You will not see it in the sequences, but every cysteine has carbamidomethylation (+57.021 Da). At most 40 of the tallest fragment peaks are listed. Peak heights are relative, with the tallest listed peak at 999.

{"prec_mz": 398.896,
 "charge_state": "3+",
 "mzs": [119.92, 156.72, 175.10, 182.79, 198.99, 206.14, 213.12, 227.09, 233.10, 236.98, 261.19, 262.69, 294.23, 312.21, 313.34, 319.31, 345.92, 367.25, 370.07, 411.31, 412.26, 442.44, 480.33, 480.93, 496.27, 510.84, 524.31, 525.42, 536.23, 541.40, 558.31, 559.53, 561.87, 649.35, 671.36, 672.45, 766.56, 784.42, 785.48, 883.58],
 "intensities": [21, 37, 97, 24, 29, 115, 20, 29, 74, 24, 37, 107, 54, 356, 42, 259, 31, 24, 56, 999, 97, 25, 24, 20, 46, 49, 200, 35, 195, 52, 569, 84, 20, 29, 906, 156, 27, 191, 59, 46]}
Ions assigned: {"156.72": "y2^2", "175.10": "y1", "206.14": "y3^2", "262.69": "y4^2", "294.23": "y2-H2O", "312.21": "y2", "319.31": "y5^2", "411.31": "y3", "412.26": "y3 isotope", "442.44": "b7^2", "510.84": "b8^2", "524.31": "y4", "525.42": "y4 isotope", "558.31": "b4", "671.36": "b5", "672.45": "b5 isotope", "784.42": "b6", "785.48": "b6 isotope", "883.58": "b7"}
Interpretation: (+26)-RYPDLIVHR
Confidence: good
Not ruled out: none found
Modified residues: an acetaldehyde adduct on the N-terminus
Explained intensity: 83%
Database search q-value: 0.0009
Protein's organism: Bacillus subtilis
Observed mass: 1193.666 Da
Residues the ladder does not order: R1-D4

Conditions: Origin (species): Bacillus subtilis subsp. subtilis str. 168. Experimental condition: strain: 168; material: cells; medium: LB; extract: anti-FLAG affinity pull-down, in-gel tryptic digest. The digesting enzyme was trypsin. MS/MS acquired on Q Exactive Plus. Expect fragment mass errors of up to 0.5 m/z.